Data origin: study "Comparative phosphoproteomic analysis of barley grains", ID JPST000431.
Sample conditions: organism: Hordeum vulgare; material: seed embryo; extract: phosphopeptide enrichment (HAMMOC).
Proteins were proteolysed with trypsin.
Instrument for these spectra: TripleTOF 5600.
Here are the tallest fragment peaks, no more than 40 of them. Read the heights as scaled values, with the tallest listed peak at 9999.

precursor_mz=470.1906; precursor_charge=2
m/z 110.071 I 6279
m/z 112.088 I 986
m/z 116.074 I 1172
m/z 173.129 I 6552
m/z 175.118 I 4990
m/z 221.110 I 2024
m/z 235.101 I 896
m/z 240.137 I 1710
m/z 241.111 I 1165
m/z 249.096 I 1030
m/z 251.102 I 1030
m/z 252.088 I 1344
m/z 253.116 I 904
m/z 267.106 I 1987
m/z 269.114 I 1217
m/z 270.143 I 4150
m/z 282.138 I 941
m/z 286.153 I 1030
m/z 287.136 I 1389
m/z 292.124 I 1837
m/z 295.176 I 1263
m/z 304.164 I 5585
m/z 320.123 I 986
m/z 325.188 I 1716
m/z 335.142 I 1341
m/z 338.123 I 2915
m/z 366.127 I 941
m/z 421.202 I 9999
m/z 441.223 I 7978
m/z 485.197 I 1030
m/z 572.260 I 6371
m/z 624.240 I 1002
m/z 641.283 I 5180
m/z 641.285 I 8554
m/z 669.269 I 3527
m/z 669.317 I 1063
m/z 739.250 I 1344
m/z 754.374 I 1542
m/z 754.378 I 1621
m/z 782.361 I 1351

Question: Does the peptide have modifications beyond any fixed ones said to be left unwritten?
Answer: Yes: phosphorylation on S3.

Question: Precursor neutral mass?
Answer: 938.367 Da, found by subtracting 1.00728 from the m/z and multiplying the difference by 2.

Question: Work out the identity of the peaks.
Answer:
175.118: y1
304.164: y2
441.223: y3
572.260: y4
739.250: y5
286.153: y2-H2O
287.136: y2-NH3
641.283: y5-H3PO4
754.374: y6-H3PO4
270.143: b3-H3PO4
173.129: a2
421.202: precursor-H3PO4^2+
249.096: internal-HE-H2O
267.106: internal-HE
110.071: Imm-H
112.088: Imm-R-NH3

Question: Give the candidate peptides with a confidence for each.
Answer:
1. SLS(+79.97)MHER	0.98

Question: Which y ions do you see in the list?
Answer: y1, y2, y3, y4 and y5.